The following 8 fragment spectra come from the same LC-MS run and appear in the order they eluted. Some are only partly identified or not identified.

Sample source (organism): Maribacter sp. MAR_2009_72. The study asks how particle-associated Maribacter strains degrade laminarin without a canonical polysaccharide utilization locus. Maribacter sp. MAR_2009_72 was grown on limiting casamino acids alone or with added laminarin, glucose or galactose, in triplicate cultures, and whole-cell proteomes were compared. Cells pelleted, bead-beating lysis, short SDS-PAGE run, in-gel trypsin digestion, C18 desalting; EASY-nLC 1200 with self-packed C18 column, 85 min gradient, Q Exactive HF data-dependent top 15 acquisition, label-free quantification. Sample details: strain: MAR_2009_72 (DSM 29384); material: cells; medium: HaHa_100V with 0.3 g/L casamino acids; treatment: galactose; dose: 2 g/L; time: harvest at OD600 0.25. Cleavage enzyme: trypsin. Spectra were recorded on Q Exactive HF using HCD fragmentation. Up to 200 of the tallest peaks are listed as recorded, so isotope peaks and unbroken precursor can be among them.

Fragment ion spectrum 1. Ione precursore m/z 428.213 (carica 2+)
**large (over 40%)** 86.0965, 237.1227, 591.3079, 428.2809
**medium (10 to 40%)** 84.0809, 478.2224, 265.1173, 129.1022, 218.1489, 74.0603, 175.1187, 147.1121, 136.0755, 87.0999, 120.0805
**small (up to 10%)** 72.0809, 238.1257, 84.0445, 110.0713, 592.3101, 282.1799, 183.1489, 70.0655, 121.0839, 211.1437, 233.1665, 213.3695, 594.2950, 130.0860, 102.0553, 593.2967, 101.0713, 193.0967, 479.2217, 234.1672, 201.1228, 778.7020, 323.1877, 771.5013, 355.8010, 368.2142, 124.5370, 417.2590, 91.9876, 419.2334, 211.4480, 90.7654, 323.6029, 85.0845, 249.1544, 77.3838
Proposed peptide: TYISTDR (prob. 30%) or something else (prob. 70%)
Observed mass: 854.411 Da
Annotated peaks: 74.0603 -> a1; 86.0965 -> Imm-L/I; 87.0999 -> Imm-L/I 13C; 136.0755 -> Imm-Y; 175.1187 -> y1; 201.1228 -> int IS; 237.1227 -> a2; 238.1257 -> a2 13C; 265.1173 -> b2; 478.2224 -> y4; 479.2217 -> y4 13C; 591.3079 -> y5; 592.3101 -> y5 13C

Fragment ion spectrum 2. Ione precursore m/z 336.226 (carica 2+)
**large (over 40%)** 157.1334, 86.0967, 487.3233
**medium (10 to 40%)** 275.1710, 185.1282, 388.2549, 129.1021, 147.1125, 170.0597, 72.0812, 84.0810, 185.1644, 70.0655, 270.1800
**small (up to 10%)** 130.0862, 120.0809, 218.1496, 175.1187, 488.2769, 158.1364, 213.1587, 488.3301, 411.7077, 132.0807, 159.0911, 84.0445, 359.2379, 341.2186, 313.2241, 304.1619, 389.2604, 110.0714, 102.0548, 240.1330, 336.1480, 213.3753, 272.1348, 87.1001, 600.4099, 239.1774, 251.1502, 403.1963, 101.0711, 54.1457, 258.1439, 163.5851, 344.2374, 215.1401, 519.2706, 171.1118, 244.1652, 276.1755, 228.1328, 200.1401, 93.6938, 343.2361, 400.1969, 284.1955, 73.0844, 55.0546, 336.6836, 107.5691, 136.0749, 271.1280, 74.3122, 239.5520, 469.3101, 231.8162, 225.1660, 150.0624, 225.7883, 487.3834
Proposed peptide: AIVLGAK (prob. 95%)
Mods: none
Calculated mass: 670.4378 Da
Explained intensity: 78%
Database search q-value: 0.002
Observed mass: 670.437 Da
Annotated peaks: 72.0812 -> Imm-V; 73.0844 -> Imm-V 13C; 84.0810 -> Imm-K-NH3; 86.0967 -> Imm-L/I; 87.1001 -> Imm-L/I 13C; 129.1021 -> y1-H2O; 130.0862 -> y1-NH3; 147.1125 -> y1; 157.1334 -> a2; 158.1364 -> a2 13C; 171.1118 -> int LG; 185.1282 -> b2; 185.1644 -> int IV-CO; 200.1401 -> y2-H2O; 213.1587 -> int IV; 218.1496 -> y2; 244.1652 -> y5++; 258.1439 -> y3-NH3; 270.1800 -> int VLG; 275.1710 -> y3; 276.1755 -> y3 13C; 284.1955 -> b3; 341.2186 -> int VLGA; 388.2549 -> y4; 389.2604 -> y4 13C; 487.3233 -> y5; 488.3301 -> y5 13C; 600.4099 -> y6

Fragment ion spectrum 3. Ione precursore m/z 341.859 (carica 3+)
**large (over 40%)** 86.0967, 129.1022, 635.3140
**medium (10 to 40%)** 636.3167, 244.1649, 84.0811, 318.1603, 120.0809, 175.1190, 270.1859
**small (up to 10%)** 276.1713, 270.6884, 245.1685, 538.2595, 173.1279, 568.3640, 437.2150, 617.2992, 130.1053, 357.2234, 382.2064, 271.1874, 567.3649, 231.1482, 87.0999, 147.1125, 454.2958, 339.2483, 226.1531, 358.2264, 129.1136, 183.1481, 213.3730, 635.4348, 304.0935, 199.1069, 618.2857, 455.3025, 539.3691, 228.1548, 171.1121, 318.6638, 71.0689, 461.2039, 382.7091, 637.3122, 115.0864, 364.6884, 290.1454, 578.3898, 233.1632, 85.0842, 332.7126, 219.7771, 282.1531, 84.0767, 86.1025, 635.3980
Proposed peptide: IFKPTFDR (prob. 98%)
Mods: none
Calculated mass: 1022.5549 Da
Explained intensity: 57%
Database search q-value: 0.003
Observed mass: 1022.555 Da
Annotated peaks: 84.0811 -> Imm-K-NH3; 85.0842 -> Imm-K-NH3 13C; 86.0967 -> Imm-L/I; 87.0999 -> Imm-L/I 13C; 120.0809 -> Imm-F; 129.1136 -> Imm-R; 171.1121 -> int PT-CO; 175.1190 -> y1; 199.1069 -> int PT; 226.1531 -> int KP; 233.1632 -> a2; 276.1713 -> int FK; 290.1454 -> y2; 318.1603 -> y5++; 318.6638 -> y5++ 13C; 382.2064 -> y6++; 382.7091 -> y6++ 13C; 437.2150 -> y3; 461.2039 -> int PTFD; 538.2595 -> y4; 617.2992 -> y5-H2O; 618.2857 -> y5-NH3; 635.3140 -> y5; 636.3167 -> y5 13C

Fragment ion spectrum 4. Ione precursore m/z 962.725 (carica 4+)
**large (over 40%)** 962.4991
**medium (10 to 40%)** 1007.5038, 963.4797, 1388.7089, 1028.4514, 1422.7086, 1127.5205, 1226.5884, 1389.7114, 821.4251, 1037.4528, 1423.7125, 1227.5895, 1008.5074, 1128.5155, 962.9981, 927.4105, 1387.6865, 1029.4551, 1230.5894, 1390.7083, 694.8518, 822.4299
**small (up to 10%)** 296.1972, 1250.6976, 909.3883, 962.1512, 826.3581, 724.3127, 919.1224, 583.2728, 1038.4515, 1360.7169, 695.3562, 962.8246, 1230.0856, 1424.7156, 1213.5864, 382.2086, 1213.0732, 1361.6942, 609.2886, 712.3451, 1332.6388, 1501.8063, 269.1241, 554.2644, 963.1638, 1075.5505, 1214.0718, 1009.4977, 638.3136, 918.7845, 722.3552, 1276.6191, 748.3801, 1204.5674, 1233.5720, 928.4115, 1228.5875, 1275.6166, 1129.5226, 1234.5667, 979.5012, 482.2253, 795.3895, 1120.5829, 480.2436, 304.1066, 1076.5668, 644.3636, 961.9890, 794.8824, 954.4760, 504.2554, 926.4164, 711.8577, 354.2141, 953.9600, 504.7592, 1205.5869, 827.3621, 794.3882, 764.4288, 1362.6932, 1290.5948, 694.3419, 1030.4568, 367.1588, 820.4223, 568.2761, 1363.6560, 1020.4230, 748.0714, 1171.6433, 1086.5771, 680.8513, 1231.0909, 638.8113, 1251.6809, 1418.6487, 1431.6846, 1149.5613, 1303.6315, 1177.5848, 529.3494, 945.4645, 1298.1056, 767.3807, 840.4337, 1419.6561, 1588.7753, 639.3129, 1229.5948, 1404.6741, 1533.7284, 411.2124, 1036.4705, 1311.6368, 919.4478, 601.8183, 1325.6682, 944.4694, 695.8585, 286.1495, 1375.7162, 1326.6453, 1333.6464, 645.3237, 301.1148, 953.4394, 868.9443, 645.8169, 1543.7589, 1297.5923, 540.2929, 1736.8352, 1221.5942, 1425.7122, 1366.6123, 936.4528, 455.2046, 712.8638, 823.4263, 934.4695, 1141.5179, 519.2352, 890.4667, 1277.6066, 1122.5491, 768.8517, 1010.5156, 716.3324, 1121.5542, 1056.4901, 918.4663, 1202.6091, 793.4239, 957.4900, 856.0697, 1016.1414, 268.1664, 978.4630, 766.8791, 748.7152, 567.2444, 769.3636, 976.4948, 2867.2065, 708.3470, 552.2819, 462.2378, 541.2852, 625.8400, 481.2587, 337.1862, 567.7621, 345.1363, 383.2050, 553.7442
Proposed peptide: unknown
Observed mass: 3846.871 Da

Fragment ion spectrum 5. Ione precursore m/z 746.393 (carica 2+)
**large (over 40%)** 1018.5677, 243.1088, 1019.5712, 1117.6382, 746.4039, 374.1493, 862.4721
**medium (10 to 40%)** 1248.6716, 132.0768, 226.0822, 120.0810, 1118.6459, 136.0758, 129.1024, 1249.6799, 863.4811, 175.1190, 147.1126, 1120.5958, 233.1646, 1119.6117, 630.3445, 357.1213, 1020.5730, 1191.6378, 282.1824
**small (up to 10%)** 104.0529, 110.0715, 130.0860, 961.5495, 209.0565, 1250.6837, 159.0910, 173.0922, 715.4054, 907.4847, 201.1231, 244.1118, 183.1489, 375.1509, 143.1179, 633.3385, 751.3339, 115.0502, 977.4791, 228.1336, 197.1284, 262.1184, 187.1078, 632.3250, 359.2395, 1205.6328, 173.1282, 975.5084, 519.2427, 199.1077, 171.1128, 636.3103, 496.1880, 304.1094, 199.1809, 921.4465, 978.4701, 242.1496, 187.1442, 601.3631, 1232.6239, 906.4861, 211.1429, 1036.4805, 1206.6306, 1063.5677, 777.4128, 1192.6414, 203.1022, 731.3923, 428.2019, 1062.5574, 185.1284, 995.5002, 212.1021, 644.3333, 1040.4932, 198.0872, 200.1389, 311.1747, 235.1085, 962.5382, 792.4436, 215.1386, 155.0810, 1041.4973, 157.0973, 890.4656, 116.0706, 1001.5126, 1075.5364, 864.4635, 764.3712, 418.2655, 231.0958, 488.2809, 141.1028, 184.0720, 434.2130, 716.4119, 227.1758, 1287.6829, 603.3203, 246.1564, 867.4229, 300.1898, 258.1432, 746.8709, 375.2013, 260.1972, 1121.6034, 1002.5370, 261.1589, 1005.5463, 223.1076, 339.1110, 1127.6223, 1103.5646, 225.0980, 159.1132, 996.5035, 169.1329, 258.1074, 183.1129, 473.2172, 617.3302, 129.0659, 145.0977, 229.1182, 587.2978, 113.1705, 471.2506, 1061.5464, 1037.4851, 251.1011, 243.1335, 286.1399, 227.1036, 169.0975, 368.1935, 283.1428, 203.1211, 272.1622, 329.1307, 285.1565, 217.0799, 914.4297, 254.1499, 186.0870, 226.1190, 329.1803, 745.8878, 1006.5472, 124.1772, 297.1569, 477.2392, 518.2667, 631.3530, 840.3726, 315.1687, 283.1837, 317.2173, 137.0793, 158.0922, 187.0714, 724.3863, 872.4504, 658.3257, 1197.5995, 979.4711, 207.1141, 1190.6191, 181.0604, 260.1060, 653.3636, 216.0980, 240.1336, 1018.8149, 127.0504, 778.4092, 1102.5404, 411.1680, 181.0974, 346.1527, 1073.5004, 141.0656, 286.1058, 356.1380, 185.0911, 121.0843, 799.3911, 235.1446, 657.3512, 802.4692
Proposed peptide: no reliable match
Observed mass: 1490.771 Da

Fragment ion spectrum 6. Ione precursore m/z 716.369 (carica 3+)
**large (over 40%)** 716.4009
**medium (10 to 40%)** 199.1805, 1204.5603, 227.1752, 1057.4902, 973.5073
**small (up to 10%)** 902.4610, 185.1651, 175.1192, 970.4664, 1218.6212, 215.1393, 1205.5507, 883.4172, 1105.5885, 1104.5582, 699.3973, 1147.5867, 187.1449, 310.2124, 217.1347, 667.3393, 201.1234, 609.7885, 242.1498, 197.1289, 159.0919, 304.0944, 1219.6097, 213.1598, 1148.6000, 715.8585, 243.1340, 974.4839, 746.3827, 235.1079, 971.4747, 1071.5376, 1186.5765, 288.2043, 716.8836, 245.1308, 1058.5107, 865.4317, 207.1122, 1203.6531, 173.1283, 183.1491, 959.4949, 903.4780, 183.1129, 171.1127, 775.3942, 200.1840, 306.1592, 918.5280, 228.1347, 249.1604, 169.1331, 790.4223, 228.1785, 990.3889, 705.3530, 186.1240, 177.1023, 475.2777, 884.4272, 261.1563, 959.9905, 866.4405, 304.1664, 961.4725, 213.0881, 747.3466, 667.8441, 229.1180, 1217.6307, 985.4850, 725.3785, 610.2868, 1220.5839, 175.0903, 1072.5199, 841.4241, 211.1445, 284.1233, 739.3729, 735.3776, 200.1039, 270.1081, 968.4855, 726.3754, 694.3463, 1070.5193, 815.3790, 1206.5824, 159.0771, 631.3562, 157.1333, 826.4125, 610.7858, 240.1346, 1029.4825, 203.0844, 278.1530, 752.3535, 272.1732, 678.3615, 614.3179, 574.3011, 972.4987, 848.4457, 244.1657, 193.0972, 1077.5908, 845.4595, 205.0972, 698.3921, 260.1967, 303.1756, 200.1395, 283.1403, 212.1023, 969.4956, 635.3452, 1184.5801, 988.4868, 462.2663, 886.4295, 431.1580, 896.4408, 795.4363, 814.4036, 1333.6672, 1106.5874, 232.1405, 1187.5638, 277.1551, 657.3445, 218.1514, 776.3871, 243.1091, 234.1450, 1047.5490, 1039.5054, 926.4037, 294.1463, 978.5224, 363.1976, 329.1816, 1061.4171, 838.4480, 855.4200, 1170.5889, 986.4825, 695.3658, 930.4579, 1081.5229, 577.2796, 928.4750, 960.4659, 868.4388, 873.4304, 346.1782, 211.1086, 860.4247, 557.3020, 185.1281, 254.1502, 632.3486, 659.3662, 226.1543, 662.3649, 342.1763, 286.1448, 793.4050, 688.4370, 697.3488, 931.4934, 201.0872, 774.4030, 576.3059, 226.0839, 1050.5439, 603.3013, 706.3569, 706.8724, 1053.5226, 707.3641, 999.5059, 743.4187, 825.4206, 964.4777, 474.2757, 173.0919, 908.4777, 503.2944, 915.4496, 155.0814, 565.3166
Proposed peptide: NLSIELNDITDAIDSKTER (prob. 25%) or something else (prob. 75%)
Observed mass: 2146.085 Da
Annotated peaks: 175.1192 -> y1; 200.1395 -> a2; 211.1086 -> b2-NH3; 228.1347 -> b2; 304.1664 -> y2; 557.3020 -> b5; 678.3615 -> y18+++; 735.3776 -> y6; 739.3729 -> y13++; 848.4457 -> y7; 860.4247 -> y15++; 902.4610 -> y8-NH3; 908.4777 -> y16-NH3++

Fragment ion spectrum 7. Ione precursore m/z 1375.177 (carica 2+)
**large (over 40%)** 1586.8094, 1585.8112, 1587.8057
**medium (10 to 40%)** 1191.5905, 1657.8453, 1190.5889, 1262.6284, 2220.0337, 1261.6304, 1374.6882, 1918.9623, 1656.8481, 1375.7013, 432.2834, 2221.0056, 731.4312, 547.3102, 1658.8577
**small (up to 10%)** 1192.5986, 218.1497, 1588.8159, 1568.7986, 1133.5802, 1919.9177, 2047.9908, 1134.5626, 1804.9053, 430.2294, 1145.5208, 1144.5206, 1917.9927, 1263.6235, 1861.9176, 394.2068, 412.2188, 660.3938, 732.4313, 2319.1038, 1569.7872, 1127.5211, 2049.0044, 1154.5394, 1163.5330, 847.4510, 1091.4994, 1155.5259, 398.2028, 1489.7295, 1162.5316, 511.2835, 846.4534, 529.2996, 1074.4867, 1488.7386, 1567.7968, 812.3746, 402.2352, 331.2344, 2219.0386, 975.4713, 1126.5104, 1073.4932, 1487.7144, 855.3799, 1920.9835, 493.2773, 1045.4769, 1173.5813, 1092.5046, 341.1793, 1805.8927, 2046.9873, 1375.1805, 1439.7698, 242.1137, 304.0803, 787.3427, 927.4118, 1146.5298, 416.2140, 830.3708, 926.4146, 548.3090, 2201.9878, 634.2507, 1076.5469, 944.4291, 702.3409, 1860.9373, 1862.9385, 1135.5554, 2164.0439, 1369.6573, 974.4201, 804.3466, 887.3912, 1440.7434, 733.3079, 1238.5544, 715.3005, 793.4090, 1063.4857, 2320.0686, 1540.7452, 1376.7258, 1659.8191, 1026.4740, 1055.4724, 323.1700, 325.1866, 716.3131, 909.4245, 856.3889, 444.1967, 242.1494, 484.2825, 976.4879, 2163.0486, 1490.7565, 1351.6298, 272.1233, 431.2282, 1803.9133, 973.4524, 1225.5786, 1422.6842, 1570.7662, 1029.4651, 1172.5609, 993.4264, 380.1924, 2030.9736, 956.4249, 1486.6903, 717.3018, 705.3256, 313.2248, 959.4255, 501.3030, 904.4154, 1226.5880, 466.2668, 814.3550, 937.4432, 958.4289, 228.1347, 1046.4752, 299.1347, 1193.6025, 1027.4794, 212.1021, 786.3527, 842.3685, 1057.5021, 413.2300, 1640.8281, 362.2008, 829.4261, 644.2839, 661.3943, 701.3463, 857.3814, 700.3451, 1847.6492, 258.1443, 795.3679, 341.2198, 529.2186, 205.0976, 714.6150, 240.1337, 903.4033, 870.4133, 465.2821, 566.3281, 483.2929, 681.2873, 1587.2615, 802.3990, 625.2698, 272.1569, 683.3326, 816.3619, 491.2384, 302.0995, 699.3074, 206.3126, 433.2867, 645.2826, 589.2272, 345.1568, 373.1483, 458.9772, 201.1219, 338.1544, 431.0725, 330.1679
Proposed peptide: none found
Observed mass: 2748.339 Da
Part of the spectrum fits: GLSTAVGDEGGFAPNLAGGTEDALDTIAK (2+), giving 218.1497 -> y2; 258.1443 -> b3; 331.2344 -> y3; 430.2294 -> b5; 432.2834 -> y4; 529.2996 -> b6; 547.3102 -> y5; 660.3938 -> y6; 701.3463 -> b8; 731.4312 -> y7; 846.4534 -> y8; 944.4291 -> b11; 1076.5469 -> y10; 1091.4994 -> b12; 1162.5316 -> b13; 1190.5889 -> y12; 1261.6304 -> y13; 1585.8112 -> y16; 1656.8481 -> y17; 1803.9133 -> y18; 1860.9373 -> y19; 2046.9873 -> y21; 2219.0386 -> y23

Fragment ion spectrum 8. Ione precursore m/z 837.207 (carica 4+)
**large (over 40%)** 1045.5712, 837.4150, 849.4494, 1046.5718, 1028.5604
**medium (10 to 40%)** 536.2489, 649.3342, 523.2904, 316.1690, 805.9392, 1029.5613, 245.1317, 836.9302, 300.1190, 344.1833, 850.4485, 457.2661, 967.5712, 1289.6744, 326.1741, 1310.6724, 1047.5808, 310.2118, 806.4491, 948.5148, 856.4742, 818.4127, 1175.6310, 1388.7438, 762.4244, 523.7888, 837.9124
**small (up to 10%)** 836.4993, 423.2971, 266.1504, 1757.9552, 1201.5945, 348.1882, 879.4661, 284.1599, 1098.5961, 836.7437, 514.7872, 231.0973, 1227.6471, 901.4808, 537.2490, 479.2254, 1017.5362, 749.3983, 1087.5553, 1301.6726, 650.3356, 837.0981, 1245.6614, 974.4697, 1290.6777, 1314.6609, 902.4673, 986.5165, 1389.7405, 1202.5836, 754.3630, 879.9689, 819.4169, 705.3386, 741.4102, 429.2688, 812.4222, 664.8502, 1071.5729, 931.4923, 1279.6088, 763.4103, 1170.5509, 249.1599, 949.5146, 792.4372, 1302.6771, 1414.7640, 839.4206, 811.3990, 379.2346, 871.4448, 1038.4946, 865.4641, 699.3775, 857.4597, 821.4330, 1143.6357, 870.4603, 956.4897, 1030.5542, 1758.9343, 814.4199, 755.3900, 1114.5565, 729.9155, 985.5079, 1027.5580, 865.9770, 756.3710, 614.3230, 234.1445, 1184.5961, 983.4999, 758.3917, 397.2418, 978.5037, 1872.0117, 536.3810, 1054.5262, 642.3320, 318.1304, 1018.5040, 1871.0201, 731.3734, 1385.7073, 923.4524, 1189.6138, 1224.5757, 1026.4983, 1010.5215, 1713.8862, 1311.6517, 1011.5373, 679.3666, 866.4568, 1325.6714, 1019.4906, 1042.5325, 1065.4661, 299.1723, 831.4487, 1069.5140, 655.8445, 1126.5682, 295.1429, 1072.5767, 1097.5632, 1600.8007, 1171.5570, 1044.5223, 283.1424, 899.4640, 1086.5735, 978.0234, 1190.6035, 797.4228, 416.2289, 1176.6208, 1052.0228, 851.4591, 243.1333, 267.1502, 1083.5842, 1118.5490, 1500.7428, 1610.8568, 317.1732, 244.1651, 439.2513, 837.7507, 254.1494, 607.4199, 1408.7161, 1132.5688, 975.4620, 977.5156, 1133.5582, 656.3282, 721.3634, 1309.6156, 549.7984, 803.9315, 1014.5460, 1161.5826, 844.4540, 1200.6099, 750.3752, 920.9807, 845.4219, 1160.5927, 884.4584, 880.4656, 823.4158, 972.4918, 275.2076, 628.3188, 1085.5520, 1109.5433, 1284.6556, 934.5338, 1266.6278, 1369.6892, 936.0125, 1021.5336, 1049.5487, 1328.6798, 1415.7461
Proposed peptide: ITEILTNALNIEREFITESLPVSLIGMNSK (prob. 99%)
Mods: none
Calculated mass: 3344.7901 Da
Explained intensity: 48%
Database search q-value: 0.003
Observed mass: 3344.799 Da
Annotated peaks: 231.0973 -> int TE; 234.1445 -> y2; 243.1333 -> int EI; 266.1504 -> int PVS-H2O; 284.1599 -> int PVS; 299.1723 -> int NAL; 300.1190 -> int TES-H2O; 310.2118 -> int LPV; 316.1690 -> y6-H2O++; 318.1304 -> int TES; 326.1741 -> b3-H2O; 344.1833 -> b3; 348.1882 -> y3; 397.2418 -> int SLPV; 416.2289 -> y8-H2O++; 429.2688 -> a4; 439.2513 -> b4-H2O; 457.2661 -> b4; 479.2254 -> y4; 523.2904 -> y10++; 523.7888 -> y10++ 13C; 536.2489 -> y5; 537.2490 -> y5 13C; 649.3342 -> y6; 650.3356 -> y6 13C; 679.3666 -> y13-NH3++; 741.4102 -> b13++; 762.4244 -> y7; 797.4228 -> b14-NH3++; 805.9392 -> b14++; 831.4487 -> y8-H2O; 849.4494 -> y8; 850.4485 -> y8 13C; 851.4591 -> y8 13C2; 856.4742 -> b8; 870.4603 -> b15-H2O++; 879.4661 -> b15++; 879.9689 -> b15++ 13C; 880.4656 -> b15++ 13C2; 931.4923 -> y9-NH3; 936.0125 -> b16++; 948.5148 -> y9; 949.5146 -> y9 13C; 1027.5580 -> y10-H2O; 1028.5604 -> y10-NH3; 1029.5613 -> y10-NH3 13C; 1042.5325 -> b18-NH3++; 1045.5712 -> y10; 1046.5718 -> y10 13C; 1047.5808 -> y10 13C2; 1083.5842 -> b10; 1085.5520 -> b19-H2O++; 1245.6614 -> y22++; 1388.7438 -> y25++; 1610.8568 -> b14; 1757.9552 -> b15; 1871.0201 -> b16; 1872.0117 -> b16 13C